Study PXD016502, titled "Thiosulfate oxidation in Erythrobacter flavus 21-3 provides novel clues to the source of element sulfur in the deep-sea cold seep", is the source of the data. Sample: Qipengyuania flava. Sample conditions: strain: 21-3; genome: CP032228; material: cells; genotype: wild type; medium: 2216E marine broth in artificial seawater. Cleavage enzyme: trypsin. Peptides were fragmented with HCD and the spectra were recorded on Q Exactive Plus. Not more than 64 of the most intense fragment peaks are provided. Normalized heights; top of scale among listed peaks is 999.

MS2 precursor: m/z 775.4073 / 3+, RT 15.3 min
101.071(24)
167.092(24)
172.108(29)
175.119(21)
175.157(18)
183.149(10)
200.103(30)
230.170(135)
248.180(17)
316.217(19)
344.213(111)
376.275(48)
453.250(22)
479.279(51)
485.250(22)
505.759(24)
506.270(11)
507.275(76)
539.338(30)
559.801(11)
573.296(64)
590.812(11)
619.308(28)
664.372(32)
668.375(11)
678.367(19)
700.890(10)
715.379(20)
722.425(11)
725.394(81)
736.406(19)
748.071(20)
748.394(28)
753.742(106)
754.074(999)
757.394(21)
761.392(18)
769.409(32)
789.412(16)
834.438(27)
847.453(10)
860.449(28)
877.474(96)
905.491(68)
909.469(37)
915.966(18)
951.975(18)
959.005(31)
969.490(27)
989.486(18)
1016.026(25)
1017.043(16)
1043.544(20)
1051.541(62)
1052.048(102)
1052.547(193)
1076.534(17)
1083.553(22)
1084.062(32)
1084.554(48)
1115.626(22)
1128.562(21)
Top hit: [+229.1629]-NYPNAAERPIPGM[+15.9949]EYK[+229.1629] - secure, 98%
Mods: a TMT 6/10/11-plex tag on the N-terminus, oxidation on M13 and a TMT 6/10/11-plex tag on K16
Formula: C98[13C]8H164N24[15N]2O30S
Monoisotopic mass: 2323.2036 Da
Error: -1.5 ppm
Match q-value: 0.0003
From protein: Uncharacterized protein (D0Y83_01360, A0A5P6N7U6)
Residues: 40-55
Measured neutral mass: 2323.200 Da
Stretches of unproven order: P3-A5, P9-I10, P11-M13
Explained peaks:
376.275 → y1
539.338 → y2
668.375 → y3
969.490 → y6
485.250 → y6²⁺
909.469 → y14²⁺
344.213 → b1
507.275 → b2
789.412 → b5
860.449 → b6
989.486 → b7
573.296 → b8²⁺
678.367 → b10²⁺
905.491 → y6-CH4SO
453.250 → y6-CH4SO²⁺
1115.626 → y8-CH4SO
877.474 → y14-CH4SO²⁺
1128.562 → b8-NH3
316.217 → a1
479.279 → a2
754.074 → precursor-CH4SO³⁺
769.409 → precursor-H2O³⁺
230.170 → whole tag